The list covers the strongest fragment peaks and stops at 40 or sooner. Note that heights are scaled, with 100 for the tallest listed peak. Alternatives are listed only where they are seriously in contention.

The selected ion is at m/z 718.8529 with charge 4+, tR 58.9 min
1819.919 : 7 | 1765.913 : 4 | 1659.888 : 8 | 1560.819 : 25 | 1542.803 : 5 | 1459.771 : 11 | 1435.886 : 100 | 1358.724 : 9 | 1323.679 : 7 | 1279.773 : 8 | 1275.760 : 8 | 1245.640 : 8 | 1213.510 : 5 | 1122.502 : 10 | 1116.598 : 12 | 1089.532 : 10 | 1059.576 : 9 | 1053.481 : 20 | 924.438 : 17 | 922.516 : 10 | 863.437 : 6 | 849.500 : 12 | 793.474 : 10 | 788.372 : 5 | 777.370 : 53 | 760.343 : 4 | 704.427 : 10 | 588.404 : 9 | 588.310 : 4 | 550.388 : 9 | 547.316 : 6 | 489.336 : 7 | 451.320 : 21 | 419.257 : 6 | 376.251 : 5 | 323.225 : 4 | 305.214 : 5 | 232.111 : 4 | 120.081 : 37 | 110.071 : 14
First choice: (tmtpro)-NQDDFEC(cam)VTTLEGHENEVK(tmtpro)
P(correct): 99%
Chemical formula: C109[13C]14H192N28[15N]4O44S
Explained intensity: 59%
Bonds covered: 16 of 18
Measured neutral mass: 2871.382 Da
Assigned peaks: 451.320 y1; 550.388 y2; 793.474 y4; 922.516 y5; 1059.576 y6; 1116.598 y7; 1245.640 y8; 1358.724 y9; 1459.771 y10; 1560.819 y11; 1659.888 y12; 1819.919 y13; 419.257 b1; 547.316 b2; 777.370 b4; 924.438 b5; 1053.481 b6; 1213.510 b7; 1542.803 y11-18; 760.343 b4-17; 110.071 immonium H; 120.081 immonium F; 305.214 intact tag

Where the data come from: Source organism: Rattus norvegicus. Protein cleavage by trypsin. The measurements were made on Q Exactive HF.